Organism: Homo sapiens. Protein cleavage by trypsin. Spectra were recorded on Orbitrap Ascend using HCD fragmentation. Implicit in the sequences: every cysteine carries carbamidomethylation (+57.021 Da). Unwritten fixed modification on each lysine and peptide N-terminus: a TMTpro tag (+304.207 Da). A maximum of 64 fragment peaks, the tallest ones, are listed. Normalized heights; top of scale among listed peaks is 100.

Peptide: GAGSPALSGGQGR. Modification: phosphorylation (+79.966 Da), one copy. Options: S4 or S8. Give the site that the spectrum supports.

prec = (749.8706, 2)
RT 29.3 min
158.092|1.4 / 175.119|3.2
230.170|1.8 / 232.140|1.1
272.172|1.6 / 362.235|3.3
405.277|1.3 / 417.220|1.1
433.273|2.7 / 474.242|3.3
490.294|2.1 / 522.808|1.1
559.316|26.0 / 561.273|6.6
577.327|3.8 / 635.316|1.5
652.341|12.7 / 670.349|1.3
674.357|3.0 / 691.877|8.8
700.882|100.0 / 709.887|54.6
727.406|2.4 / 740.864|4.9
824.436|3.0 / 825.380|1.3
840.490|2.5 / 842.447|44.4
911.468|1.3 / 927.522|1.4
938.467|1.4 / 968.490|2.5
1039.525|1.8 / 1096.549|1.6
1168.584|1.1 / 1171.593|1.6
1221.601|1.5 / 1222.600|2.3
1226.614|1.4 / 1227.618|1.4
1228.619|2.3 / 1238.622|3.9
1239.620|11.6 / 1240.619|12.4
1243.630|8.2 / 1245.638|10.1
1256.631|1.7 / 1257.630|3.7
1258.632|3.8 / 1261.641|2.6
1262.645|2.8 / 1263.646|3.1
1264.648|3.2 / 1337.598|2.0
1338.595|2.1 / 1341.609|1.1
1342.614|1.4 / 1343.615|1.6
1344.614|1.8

Modified at S4: GAGS[Phospho]PALSGGQGR. Agreement with y(6) at 561.273, y(7) at 674.357 and y(9) at 842.447 is found for S4 but not for S8.

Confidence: 99%
Ion assignments: {"700.882": "parent-H3PO4++", "842.447": "y(9)", "559.316": "b(4)-H3PO4", "561.273": "y(6)", "740.864": "parent-H2O++", "474.242": "y(5)", "362.235": "b(1)", "175.119": "y(1)", "674.357": "y(7)", "824.436": "y(9)-H2O", "433.273": "b(2)", "840.490": "b(7)-H3PO4", "968.490": "y(11)-H3PO4", "727.406": "b(6)-H3PO4", "490.294": "b(3)", "1039.525": "y(12)-H3PO4", "158.092": "y(1)-NH3", "938.467": "b(7)", "927.522": "b(8)-H3PO4", "405.277": "a(2)", "911.468": "y(10)-H3PO4", "825.380": "b(6)", "417.220": "y(4)", "232.140": "y(2)"}